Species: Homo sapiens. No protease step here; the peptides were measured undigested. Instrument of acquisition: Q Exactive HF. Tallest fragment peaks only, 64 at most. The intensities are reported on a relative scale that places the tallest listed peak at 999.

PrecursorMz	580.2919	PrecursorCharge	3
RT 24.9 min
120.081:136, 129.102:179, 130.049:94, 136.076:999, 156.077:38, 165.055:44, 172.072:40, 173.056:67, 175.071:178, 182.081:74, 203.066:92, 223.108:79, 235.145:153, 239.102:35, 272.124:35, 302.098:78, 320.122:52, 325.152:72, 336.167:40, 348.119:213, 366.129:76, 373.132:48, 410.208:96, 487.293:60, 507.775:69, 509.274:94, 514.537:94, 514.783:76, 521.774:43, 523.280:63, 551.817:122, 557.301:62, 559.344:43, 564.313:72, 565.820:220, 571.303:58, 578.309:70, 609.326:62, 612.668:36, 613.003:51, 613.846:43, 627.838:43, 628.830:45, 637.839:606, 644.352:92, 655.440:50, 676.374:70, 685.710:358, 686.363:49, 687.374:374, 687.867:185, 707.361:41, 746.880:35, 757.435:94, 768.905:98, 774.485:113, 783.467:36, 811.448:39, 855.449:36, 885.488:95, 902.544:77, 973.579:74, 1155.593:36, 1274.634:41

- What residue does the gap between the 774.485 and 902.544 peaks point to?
  The difference is 128.059, which corresponds to glutamine (Q), residue mass 128.059.

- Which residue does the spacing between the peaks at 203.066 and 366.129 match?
  Difference 163.063, in line with tyrosine (Y) (residue mass 163.063).

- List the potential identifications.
  DSYVGDEAQSKRGILT (99%)

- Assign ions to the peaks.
  136.08 immonium Y, 637.84 y12++, 687.37 y13++, 348.12 b3-H2O, 175.07 a2, 551.82 y10++, 774.49 y7, 768.91 y14++, 203.07 b2, 302.10 int GDE, 902.54 y8, 366.13 b3, 973.58 y9, 173.06 int GD, 609.33 y11++, 487.29 y9++, 628.83 y12-H2O++, 272.12 int VGD
Probably co-isolated: NGFKSHALQLNNRQI, charge 3, m/z 580.65; its peaks: 172.07 b2, 644.35 y5, 757.44 y6, 855.45 b8, 885.49 y7